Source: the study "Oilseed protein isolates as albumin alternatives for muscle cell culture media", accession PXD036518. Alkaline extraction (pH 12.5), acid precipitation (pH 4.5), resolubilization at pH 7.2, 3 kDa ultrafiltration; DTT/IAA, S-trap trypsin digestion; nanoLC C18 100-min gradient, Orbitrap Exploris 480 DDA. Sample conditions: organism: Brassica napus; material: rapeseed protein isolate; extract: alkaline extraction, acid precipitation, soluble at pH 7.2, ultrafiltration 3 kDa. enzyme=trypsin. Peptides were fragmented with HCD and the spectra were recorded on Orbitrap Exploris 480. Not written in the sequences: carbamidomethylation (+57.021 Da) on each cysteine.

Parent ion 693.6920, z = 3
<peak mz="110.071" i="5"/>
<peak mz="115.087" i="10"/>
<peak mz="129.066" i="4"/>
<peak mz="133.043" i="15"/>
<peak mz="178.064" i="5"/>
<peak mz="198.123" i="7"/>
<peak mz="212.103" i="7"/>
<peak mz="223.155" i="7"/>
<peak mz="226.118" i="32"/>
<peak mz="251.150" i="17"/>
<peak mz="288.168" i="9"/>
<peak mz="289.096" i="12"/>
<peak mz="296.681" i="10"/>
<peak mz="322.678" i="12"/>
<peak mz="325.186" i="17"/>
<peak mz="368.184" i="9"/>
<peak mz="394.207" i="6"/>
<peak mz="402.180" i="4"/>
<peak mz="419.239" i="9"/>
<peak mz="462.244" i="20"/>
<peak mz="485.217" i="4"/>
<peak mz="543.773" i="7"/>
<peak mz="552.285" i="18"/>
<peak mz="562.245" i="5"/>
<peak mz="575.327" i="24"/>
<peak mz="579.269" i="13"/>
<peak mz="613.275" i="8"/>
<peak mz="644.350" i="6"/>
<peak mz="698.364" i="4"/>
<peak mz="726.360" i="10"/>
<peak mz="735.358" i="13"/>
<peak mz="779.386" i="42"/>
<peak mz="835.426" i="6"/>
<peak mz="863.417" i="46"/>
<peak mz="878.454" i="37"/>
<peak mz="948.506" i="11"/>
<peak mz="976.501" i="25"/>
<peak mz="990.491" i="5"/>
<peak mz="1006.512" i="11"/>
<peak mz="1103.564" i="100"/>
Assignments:
* 419.24 = y3 +PFR
* 579.27 = y4 +C
* 779.39 = y6 +SI
* 878.45 = y7 +V
* 1006.51 = y8 +Q
* 1103.56 = y9 +P
* 552.29 = y9^2
* 251.15 = b2 +HL
* 462.24 = b4 +PN
* 575.33 = b5 +I
* 288.17 = b5^2
* 735.36 = b6 +C
* 368.18 = b6^2
* 863.42 = b7 +Q
* 976.50 = b8 +I
* 562.25 = y4-NH3
* 543.77 = y9-NH3^2
* 223.16 = a2
* 835.43 = a7
* 948.51 = a8
* 198.12 = internal PQ-CO
* 212.10 = internal PN
* 226.12 = internal PQ
* 289.10 = internal CQ
* 325.19 = internal LPN
* 402.18 = internal ICQ
* 485.22 = internal PNIC
* 613.28 = internal PNICQ
* 726.36 = internal PNICQI
* 110.07 = imm. H
* 133.04 = imm. C(cam)
Possible identities:
1. HLPNICQIPQVSICPFR 99%
Modifications: only the fixed ones | Cleavages seen: 11 of 16 | Source protein: (rape) hypothetical protein (BnaA03g48460D, A0A078I987) | Location: 147-163 | Taxon: Brassica napus | Neutral mass: 2078.054 Da